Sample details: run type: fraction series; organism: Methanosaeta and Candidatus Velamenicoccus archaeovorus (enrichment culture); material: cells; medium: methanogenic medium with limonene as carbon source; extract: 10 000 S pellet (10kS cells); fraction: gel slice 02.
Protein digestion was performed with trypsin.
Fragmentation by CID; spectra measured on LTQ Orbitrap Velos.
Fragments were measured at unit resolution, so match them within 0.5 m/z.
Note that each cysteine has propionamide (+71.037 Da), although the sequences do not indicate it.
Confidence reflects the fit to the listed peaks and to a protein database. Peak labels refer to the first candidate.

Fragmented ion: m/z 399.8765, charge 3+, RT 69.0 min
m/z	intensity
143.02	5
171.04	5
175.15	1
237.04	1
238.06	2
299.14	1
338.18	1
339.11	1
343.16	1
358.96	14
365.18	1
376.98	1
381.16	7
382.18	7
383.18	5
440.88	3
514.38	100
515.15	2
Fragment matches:
* 440.88 = y7++
* 514.38 = y8++
* 381.16 = y9+++
* 171.04 = b2
* 143.02 = a2
Interpretation: GLFDFLDDKK (0.90)
Modified residues: none
Formula: C56H84N12O17
Mass error: -0.1 ppm
Share of listed intensity explained: 75%
Neutral mass: 1196.608 Da